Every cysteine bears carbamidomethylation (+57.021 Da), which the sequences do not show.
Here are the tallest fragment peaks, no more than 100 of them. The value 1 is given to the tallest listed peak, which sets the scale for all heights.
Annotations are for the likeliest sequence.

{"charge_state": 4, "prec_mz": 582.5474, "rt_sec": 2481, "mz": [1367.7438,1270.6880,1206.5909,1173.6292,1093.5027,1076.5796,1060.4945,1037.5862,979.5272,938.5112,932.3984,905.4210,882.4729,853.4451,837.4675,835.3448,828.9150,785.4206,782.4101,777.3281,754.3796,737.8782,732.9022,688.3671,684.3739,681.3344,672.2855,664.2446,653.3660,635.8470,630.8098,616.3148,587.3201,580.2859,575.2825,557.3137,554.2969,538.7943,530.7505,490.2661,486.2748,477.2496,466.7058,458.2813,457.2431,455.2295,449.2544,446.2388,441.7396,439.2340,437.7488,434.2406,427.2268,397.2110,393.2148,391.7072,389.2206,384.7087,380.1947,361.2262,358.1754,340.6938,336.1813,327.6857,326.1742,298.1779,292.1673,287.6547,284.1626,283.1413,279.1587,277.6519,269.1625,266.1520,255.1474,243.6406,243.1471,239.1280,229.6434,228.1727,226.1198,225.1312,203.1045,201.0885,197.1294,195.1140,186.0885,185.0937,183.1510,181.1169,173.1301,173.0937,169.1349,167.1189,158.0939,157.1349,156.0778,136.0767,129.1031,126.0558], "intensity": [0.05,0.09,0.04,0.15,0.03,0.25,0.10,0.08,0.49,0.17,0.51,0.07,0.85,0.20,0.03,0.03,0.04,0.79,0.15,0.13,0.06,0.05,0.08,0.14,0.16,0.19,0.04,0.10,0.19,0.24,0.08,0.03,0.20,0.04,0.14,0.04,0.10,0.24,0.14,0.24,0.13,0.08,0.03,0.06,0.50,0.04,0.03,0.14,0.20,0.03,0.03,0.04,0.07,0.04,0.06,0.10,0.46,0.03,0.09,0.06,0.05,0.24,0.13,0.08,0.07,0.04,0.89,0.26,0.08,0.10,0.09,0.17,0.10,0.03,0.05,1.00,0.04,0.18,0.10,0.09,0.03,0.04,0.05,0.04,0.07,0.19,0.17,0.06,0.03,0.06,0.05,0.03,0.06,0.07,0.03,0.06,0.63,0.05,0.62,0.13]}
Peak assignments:
156.0778 y1 +H
269.1625 y2 +I
672.2855 y5 +CNE
835.3448 y6 +Y
932.3984 y7 +P
466.7058 y7²⁺
1060.4945 y8 +K
530.7505 y8²⁺
580.2859 y9²⁺ +V
630.8098 y10²⁺ +T
681.3344 y11²⁺ +T
737.8782 y12²⁺ +L
243.1471 b2 +NK
358.1754 b3 +D
457.2431 b4 +V
554.2969 b5 +P
277.6519 b5²⁺
653.3660 b6 +V
782.4101 b7 +E
391.7072 b7²⁺
853.4451 b8 +A
427.2268 b8²⁺
380.1947 y3-H2O
828.9150 y14-H2O²⁺
226.1198 b2-NH3
439.2340 b4-H2O
326.1742 internal PVE
389.2206 internal KPY
397.2110 internal PVEA
664.2446 internal PYCNE
777.3281 internal PYCNEI
136.0767 Y immonium
Sequences that fit: {"NKDVPVEALTTVKPYCNEIH": "99%"}
Formula: C102H163N27O33S
Precursor mass error: -1.0 ppm
Share of listed intensity explained: 30%
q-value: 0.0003
Cleavage: one end was not made by the enzyme

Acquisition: Cleavage enzyme: trypsin. Spectra were recorded on Orbitrap Exploris 480 using HCD fragmentation.